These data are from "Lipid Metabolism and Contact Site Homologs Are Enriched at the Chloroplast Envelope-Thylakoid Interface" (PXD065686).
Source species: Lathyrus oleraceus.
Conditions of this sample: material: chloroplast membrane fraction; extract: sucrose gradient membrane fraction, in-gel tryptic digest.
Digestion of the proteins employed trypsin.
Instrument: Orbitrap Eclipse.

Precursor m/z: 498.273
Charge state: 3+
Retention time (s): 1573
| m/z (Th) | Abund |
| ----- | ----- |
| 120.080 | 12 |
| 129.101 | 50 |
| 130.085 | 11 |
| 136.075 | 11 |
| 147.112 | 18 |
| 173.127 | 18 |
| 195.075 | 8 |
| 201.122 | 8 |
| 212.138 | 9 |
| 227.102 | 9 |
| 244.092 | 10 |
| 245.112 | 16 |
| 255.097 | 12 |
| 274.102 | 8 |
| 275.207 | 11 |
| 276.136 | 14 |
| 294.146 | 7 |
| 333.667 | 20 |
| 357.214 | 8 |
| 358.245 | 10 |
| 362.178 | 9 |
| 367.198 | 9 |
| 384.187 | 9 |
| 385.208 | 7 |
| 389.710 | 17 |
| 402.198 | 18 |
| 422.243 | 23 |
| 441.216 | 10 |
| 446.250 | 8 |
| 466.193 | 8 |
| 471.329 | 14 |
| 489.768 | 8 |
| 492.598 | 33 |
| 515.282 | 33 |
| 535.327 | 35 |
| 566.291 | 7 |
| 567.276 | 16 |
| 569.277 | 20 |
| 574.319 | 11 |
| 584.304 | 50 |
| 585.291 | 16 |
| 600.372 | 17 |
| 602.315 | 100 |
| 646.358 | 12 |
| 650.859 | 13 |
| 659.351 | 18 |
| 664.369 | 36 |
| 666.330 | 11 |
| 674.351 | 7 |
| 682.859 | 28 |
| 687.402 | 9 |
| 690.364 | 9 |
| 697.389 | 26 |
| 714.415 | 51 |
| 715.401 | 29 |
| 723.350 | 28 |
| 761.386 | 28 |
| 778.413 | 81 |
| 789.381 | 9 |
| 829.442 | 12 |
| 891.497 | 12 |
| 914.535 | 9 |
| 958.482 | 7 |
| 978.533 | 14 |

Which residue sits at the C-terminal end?
Lysine [K].

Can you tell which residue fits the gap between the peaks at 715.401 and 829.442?
The residue mass of asparagine (N) is 114.043, which matches the gap of 114.041.

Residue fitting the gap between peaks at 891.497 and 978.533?
The two peaks differ by 87.036; this matches serine (S), residue mass 87.032.

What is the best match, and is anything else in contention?
KGESLSINEIM(+15.99)KK
Confidence: 0.99

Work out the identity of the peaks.
129.101  y1-H2O
130.085  y1-NH3
147.112  y1
173.127  int(SL-CO)
201.122  int(SL)
244.092  int(NE)
274.102  int(GES)
275.207  y2
276.136  int(M(+15.99)K)
358.245  y3-CH4SO
384.187  b4-H2O
389.710  y6++
402.198  b4
422.243  y3
446.250  y7++
471.329  y4-CH4SO
489.768  y8++
492.598  precursor-NH3+++
515.282  b5
535.327  y4
574.319  a6
584.304  b6-H2O
585.291  b6-NH3
600.372  y5-CH4SO
602.315  b6
646.358  y5-H2O
650.859  y12-CH4SO++
664.369  y5
674.351  y12-NH3++
682.859  y12++
687.402  a7
697.389  b7-H2O
714.415  y6-CH4SO
715.401  b7
761.386  y6-NH3
778.413  y6
829.442  b8
891.497  y7
914.535  y8-CH4SO
958.482  b9
978.533  y8